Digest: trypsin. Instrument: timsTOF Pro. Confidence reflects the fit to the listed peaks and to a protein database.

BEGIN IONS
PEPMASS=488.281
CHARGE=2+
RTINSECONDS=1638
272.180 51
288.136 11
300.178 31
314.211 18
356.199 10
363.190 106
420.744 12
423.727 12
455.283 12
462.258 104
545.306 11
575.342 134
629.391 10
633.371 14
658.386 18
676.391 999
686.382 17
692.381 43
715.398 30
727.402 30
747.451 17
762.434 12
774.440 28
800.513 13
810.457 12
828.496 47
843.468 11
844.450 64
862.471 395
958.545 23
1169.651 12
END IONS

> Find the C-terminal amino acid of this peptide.
K, that is, lysine.

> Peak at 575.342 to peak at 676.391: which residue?
For a gap of 101.049, the match is threonine (T), with residue mass 101.048.

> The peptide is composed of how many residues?
It has 8 residues.

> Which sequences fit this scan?
LWTLVSEK
Match confidence: 0.99

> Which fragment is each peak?
y3+ +SEK 363.19, y4+ +V 462.26, y5+ +L 575.34, y6+ +T 676.39, y7+ +W 862.47, y6-H2O+ 658.39, a2+ 272.18, int(WT) 288.14, int(TLV) 314.21

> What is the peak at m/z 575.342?
The identity of the m/z 575.342 peak is y5+: the last 5 residues (LVSEK), charge 1+.

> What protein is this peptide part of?
60S ribosomal protein L27a (AM587_10009758, W2M732), residues 78 to 85.

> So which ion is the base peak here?
Identity of m/z 676.391: y6+ - the last 6 residues (TLVSEK), charge 1+.

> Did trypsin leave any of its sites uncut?
There are none.